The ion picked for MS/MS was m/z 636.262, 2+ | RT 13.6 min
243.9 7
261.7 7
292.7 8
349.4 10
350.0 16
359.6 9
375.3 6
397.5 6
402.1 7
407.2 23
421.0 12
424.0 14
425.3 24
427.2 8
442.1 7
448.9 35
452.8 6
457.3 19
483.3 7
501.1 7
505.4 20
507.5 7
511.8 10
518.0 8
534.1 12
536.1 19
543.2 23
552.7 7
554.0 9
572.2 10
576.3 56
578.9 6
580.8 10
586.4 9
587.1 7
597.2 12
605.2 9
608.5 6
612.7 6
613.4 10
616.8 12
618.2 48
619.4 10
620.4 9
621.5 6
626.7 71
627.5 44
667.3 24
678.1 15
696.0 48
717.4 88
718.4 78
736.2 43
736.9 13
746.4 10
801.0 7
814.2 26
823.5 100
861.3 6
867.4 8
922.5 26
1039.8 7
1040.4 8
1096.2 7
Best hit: ADYVSC[Carbamidomethyl]PSC[Carbamidomethyl]GR
Estimated confidence: 0.99
Calculated mass: 1270.5071 Da
Share of listed intensity explained: 33%
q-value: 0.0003
Peak assignments: 350.0 -> b3+, 421.0 -> a4+, 448.9 -> b4+, 536.1 -> b5+, 543.2 -> y9++, 576.3 -> y5+, 678.1 -> b6-H2O+, 696.0 -> b6+, 736.2 -> y6+, 823.5 -> y7+, 922.5 -> y8+, 1040.4 -> b9+

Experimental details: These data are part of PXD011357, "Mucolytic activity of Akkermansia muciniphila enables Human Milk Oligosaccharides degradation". The sample material stems from Akkermansia muciniphila ATCC BAA-835. The study asks whether Akkermansia muciniphila can grow on human milk and degrade human milk oligosaccharides using its mucin-degrading enzymes. Label-free proteomics compared cells grown in basal medium with purified mucin (15 h) against cells grown with 10% human milk (48 h), with 4 biological replicates each and each gel lane cut into three slices. Sample conditions: strain: Muc T (ATCC BAA-835); material: cells; genotype: wild type; medium: basal medium with 0.5% purified mucin; time: 15 h. Proteolysis was carried out with trypsin. MS2 spectra: CID, acquired on LTQ Orbitrap. Low-resolution MS/MS; allow 0.5 m/z on fragment masses.